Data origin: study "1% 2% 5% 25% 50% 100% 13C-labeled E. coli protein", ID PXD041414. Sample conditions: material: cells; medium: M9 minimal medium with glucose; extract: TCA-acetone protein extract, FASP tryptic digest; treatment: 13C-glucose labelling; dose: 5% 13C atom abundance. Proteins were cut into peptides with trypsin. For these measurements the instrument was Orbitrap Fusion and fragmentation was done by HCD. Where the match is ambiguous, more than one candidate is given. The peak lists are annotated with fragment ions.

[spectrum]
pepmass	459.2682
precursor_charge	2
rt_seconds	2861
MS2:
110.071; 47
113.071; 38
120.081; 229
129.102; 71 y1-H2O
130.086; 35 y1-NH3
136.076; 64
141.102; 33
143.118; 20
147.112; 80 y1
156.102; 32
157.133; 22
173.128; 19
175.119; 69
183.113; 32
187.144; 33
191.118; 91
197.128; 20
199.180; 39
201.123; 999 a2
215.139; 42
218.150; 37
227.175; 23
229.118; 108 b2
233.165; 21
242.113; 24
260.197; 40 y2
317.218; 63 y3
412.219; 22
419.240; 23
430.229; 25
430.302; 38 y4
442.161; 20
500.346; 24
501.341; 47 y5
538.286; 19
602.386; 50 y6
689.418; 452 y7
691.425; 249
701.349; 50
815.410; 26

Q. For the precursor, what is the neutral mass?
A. The m/z less the proton mass (1.00728), all multiplied by 2, is 916.522 Da.

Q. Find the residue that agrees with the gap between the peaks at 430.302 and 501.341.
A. The gap comes to 71.039. The residue that fits is alanine (A), residue mass 71.037.

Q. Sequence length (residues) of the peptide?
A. Peptide length = 9 residues.

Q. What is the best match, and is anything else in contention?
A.
  DISTALGLK [confident, 99%]

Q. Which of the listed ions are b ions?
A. b2.

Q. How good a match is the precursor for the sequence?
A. The calculated m/z comes out at 459.2687, for an error of -1.2 ppm.

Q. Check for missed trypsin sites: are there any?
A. No missed cleavages.

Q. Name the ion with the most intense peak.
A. You are looking at a2 at m/z 201.123, which corresponds to the first 2 residues (DI), charge 1+, minus CO.